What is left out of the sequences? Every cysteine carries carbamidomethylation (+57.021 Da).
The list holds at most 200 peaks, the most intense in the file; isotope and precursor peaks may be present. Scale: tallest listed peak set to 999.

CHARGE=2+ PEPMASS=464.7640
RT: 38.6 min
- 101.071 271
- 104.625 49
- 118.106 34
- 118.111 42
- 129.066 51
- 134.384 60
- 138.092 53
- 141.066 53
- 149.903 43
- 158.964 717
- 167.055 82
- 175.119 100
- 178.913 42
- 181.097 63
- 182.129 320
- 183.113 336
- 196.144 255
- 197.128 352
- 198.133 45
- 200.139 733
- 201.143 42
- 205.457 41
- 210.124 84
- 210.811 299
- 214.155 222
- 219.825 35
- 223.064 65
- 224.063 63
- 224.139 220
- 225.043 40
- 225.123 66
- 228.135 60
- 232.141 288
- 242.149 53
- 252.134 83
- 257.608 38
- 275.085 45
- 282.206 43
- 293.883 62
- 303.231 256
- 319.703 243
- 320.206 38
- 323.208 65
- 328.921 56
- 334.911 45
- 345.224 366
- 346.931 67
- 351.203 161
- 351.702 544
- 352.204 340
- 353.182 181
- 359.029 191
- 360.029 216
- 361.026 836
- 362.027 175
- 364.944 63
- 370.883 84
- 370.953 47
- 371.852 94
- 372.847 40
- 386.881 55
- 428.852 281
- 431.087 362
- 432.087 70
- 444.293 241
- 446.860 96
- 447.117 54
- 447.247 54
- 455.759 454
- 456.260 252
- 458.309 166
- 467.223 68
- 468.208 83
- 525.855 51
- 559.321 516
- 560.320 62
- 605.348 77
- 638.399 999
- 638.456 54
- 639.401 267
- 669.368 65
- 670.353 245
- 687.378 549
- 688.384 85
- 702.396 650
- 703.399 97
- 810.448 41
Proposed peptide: QLQDVLGR, probability 0.99
PTMs: none; Theoretical neutral mass: 927.5138 Da; Precursor mass error: -0.4 ppm; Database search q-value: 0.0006; Protein: Photosystem II reaction center protein Y (psbY, P73676); Protein positions: 30-37; Organism: Synechocystis sp.; Precursor neutral mass: 927.513 Da; Stretches of unproven order: Q1-L2
Peak assignments: 101.071 (a1), 175.119 (y1), 214.155 (a2), 224.139 (b2-H2O), 225.123 (b2-NH3), 232.141 (y2), 242.149 (b2), 345.224 (y3), 353.182 (b3-NH3), 444.293 (y4), 455.759 (prec-H2O^2), 456.260 (prec-H2O^2 isotope), 467.223 (b4-H2O), 468.208 (b4-NH3), 559.321 (y5), 560.320 (y5 isotope), 669.368 (y6-H2O), 670.353 (y6-NH3), 687.378 (y6), 688.384 (y6 isotope)

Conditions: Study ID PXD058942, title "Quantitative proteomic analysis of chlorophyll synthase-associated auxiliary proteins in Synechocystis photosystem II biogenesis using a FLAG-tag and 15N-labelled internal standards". Sampled organism(s): Synechocystis sp. PCC 6803. Thylakoid membranes solubilized with dodecyl-maltoside and glycol-diosgenin; anti-FLAG immunoaffinity purification of FLAG-ChlG; eluate spiked with 15N-labelled concatenated peptide standard; Lys-C/trypsin digestion; LC-MS/MS on Q Exactive HF. Recorded for this sample: strain: FLAG-ChlG/ΔchlG/ΔhliC; genotype: FLAG-tagged ChlG, chlG deletion, hliC knockout; material: thylakoid membranes; treatment: high light (300 µmol photons m-2 s-1); time: 2 h high light; medium: BG11; extract: anti-FLAG pulldown of FLAG-ChlG complexes. Cleaved with trypsin. Analysis was carried out on Q Exactive HF.